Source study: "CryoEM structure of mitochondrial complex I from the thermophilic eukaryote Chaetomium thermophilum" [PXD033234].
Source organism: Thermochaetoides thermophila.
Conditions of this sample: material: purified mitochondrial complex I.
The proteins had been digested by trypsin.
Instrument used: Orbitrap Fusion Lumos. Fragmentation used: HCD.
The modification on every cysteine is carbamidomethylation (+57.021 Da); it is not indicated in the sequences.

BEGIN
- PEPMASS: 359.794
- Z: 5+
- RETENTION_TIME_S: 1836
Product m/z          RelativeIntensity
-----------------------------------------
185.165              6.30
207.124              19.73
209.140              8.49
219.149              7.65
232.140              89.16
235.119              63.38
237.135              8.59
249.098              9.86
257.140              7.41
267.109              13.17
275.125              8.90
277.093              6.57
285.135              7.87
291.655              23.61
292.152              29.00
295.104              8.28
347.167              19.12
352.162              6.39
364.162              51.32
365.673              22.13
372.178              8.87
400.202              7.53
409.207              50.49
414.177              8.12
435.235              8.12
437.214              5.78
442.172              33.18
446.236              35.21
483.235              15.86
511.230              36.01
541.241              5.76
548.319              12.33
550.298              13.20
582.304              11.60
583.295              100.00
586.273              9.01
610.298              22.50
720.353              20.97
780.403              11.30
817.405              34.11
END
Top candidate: VPEHFVIGVPHHVDGR, high
Modified residues: none | Formula: C82H123N25O21 | Calculated mass: 1793.9325 Da | Bond coverage: 7 of 15 | From protein: FAD-dependent oxidoreductase 2 FAD-binding domain-containing protein (CTHT_0020680, G0S3E1) | Location: 251-266 | Species: Chaetomium thermophilum | Measured neutral mass: 1793.934 Da | Order not shown by the fragments: V1-F5, V6-V9, G15-R16
Peak assignments: PH-CO internal at 207.124 | HV-CO internal at 209.140 | y_2 at 232.140 | PH internal at 235.119 | HV internal at 237.135 | EH-H2O internal at 249.098 | HF-CO internal at 257.140 | EH internal at 267.109 | HH internal at 275.125 | HF internal at 285.135 | y_5^2+ at 292.152 | y_3 at 347.167 | HVD internal at 352.162 | PEH internal at 364.162 | PHH internal at 372.178 | y_7-H2O^2+ at 400.202 | y_7^2+ at 409.207 | EHF internal at 414.177 | y_4 at 446.236 | PEHF internal at 511.230 | a_5 at 582.304 | y_5 at 583.295 | PHHVD internal at 586.273 | b_5 at 610.298 | y_6 at 720.353 | y_7 at 817.405